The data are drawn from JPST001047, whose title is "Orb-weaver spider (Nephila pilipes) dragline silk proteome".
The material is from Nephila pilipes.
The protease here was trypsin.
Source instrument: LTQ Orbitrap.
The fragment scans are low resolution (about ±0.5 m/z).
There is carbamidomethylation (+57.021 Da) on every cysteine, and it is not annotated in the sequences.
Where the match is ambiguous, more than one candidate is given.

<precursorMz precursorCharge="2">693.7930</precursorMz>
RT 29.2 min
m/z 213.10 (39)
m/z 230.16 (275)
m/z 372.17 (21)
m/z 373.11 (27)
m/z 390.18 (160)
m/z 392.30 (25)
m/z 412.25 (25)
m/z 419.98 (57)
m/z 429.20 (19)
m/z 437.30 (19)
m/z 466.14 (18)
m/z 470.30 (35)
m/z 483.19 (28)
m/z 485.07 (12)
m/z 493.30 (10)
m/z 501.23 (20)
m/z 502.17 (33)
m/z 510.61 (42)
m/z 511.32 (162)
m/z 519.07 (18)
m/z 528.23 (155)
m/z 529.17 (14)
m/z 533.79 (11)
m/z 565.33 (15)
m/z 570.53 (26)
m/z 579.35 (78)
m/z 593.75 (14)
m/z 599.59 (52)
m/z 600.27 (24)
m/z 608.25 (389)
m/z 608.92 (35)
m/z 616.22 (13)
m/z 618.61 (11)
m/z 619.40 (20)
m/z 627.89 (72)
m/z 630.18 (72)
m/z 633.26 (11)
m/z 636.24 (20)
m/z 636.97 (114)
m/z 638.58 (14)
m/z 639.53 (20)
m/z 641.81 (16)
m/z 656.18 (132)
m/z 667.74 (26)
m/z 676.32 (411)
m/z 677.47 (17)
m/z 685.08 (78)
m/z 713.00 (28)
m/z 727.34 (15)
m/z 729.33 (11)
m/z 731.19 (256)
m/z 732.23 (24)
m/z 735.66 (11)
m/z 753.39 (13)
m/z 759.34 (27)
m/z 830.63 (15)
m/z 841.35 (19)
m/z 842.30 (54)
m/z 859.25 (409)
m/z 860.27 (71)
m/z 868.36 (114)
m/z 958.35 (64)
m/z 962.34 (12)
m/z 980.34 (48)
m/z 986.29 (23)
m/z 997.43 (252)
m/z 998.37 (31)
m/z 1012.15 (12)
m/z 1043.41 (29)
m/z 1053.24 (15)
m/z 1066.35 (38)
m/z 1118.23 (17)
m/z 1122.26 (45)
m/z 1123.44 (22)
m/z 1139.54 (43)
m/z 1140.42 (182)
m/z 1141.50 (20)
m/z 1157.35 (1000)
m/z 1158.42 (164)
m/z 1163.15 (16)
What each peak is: y2 at 230.16, y3 at 390.18, y6 at 731.19, y7 at 859.25, y8 at 958.35, y10^2+ at 608.25, y11^2+ at 636.97, b5 at 528.23, b6 at 656.18, b8 at 868.36, b9 at 997.43, b10 at 1157.35, y2-NH3 at 213.10, y3-H2O at 372.17, y3-NH3 at 373.11, y4-H2O at 501.23, y4-NH3 at 502.17, y7-NH3 at 842.30, b4-NH3 at 412.25, b5-NH3 at 511.32, b9-NH3 at 980.34, b10-H2O at 1139.54, b10-NH3 at 1140.42, b5 isotope at 529.17, y6 isotope at 732.23, y7 isotope at 860.27, b9 isotope at 998.37, b10-NH3 isotope at 1141.50, b10 isotope at 1158.42
Candidate: NGPCVKPDECPN
Estimated confidence: 99%
Modified residues: only the fixed ones | Precursor mass error: +0.8 ppm | Bonds covered: 8 of 11 | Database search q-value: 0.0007 | From protein: TIL domain-containing protein (NPIL_638311, A0A8X6NP39) | Location: 87-98 | Measured neutral mass: 1385.571 Da | Order not shown by the fragments: P3-C4, P7-D8, P11-N12